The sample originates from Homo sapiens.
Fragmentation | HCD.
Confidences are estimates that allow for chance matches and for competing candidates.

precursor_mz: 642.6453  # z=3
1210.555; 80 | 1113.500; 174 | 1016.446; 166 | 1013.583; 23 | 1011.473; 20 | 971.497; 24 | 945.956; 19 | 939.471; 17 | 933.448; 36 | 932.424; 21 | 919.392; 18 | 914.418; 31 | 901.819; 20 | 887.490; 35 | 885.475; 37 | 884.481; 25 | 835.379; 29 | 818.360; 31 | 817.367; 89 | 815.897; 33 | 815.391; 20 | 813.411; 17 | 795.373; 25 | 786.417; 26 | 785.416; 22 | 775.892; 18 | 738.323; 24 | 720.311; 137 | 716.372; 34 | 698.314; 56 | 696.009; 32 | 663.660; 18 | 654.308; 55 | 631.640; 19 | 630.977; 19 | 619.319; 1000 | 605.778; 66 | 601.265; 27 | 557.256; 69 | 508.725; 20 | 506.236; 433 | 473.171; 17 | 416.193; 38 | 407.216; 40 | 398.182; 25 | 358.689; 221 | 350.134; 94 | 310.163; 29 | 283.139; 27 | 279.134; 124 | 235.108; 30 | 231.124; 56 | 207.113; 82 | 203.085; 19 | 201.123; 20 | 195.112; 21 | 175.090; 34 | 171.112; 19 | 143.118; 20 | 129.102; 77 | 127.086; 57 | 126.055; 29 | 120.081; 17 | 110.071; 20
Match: RSFDIPPPPMDEKHPY [99%]
Calculated mass: 1924.9142 Da
Intensity explained: 73%
Taxon: Homo sapiens
Stretches of unproven order: R1-D4, M10-K13, P15-Y16
Explained peaks: 279.134 [y2+] | 416.193 [y3+] | 919.392 [y7+] | 1016.446 [y8+] | 508.725 [y8++] | 1113.500 [y9+] | 557.256 [y9++] | 1210.555 [y10+] | 605.778 [y10++] | 654.308 [y11++] | 506.236 [b4+] | 619.319 [b5+] | 310.163 [b5++] | 716.372 [b6+] | 358.689 [b6++] | 407.216 [b7++] | 398.182 [y3-H2O+] | 815.391 [b14-H2O++] | 195.112 [internal PP] | 207.113 [internal SF-CO] | 235.108 [internal SF] | 350.134 [internal SFD] | 473.171 [internal PMDE] | 601.265 [internal PMDEK] | 698.314 [internal PPMDEK] | 738.323 [internal PMDEKH] | 110.071 [H immonium] | 120.081 [F immonium] | 815.897 [b14-H2O++ 13C]